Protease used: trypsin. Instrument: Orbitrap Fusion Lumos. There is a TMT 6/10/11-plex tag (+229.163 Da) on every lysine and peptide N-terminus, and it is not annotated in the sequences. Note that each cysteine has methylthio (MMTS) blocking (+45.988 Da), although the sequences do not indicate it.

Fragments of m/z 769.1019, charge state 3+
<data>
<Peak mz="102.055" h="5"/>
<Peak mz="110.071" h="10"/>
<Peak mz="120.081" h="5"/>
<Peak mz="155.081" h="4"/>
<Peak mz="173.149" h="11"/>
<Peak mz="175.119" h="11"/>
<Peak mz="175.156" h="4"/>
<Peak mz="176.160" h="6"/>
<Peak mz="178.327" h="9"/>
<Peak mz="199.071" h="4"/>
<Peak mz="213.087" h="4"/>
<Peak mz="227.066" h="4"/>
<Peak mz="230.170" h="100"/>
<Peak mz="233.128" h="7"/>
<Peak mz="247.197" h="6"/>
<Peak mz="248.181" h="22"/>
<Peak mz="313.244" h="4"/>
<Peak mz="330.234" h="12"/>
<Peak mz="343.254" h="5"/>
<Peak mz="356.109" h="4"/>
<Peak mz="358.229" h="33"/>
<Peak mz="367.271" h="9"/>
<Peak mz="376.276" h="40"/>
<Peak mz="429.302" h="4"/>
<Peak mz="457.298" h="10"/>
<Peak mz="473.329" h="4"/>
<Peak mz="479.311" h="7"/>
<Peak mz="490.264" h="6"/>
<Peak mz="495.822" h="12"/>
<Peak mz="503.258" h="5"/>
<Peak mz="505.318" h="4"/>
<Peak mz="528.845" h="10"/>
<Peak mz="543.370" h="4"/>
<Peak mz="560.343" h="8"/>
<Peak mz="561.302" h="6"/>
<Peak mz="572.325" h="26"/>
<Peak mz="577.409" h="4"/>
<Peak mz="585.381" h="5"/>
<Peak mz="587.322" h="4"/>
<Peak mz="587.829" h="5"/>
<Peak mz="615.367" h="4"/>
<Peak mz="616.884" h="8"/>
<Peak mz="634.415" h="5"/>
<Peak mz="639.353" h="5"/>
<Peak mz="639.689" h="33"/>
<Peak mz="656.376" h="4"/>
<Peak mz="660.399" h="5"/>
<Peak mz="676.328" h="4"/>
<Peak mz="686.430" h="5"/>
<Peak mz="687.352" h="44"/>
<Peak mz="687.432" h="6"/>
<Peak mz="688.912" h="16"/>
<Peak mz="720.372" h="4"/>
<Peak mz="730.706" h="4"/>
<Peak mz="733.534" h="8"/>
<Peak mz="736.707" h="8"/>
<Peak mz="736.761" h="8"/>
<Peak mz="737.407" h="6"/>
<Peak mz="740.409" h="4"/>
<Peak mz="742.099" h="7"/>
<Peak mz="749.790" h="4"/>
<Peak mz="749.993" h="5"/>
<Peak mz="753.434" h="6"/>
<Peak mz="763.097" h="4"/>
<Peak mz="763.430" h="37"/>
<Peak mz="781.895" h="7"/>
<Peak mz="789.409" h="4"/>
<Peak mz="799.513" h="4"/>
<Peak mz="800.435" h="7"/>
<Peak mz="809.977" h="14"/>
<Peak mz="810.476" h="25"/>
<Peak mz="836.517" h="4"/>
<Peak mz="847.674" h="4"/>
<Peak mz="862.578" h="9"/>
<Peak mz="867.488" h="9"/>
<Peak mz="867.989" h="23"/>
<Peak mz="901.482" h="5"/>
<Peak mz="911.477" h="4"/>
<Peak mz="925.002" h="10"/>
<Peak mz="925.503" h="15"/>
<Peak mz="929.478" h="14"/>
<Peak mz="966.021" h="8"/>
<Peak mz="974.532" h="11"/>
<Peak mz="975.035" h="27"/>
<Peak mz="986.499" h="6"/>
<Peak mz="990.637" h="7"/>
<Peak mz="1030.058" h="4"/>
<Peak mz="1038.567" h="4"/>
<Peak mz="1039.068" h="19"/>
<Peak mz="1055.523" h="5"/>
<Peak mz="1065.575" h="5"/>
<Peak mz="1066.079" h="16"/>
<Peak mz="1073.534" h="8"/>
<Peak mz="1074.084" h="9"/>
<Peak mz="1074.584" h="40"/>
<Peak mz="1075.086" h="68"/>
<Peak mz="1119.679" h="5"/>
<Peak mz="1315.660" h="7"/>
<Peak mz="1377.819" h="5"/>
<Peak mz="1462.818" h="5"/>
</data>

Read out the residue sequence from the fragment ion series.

With a charge of 3+, the precursor at m/z 769.1019 amounts to 2304.284 Da as a neutral molecule.

y-ion series, C-terminus onward, starting at 19.018 (water plus a proton):
y1 376.276: +357.258 = K(+229.16)
y2 733.534: +357.258 = K(+229.16)
y3 862.578: +129.044 = E
y4 990.637: +128.059 = Q
y5 1119.679: +129.042 = E
Going from the last y ion to the whole peptide (MH+): 1185.61 = a gap, not read here

b ladder, starting at 1.007 for a proton, read from the N-terminus:
b1 358.229: +357.222 = Q with the terminal +229.16
b2 457.298: +99.069 = V
b3 572.325: +115.027 = D
b4 687.352: +115.027 = D
b5 800.435: +113.083 = L/I
b6 929.478: +129.043 = E
b7 986.499: +57.021 = G
b8 1073.534: +87.035 = S
b10 1315.660: +242.126 = possibly E + L/I

The complement of y 1119.679 lies 113.09 from b 1073.534: L/I

The matching peptide is QVDDLEGSLEQEKK; 2304.278 Da is its calculated mass. Caveat: nothing in these steps tells L from I.

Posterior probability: 99%
Assignments:
y1 +K	376.28
y2 +K	733.53
y2^2	367.27
y3 +E	862.58
y4 +Q	990.64
y4^2	495.82
y5 +E	1119.68
y5^2	560.34
y6^2 +L	616.88
y7^2 +S	660.40
y8^2 +G	688.91
y9^2 +E	753.43
y10^2 +L	809.98
y11^2 +D	867.49
y12^2 +D	925.00
y13^2 +V	974.53
b1 +Q	358.23
b2 +V	457.30
b3 +D	572.33
b4 +D	687.35
b5 +L	800.44
b6 +E	929.48
b7 +G	986.50
b8 +S	1073.53
b10 +LE	1315.66
y13-NH3^2	966.02
b8-H2O	1055.52
a1	330.23
a2	429.30
a6	901.48
parent-H2O^3	763.10
parent-NH3^3	763.43
internal QEK	615.37
Imm-E	102.06
whole tag	230.17
y10^2 13C	810.48
y12^2 13C	925.50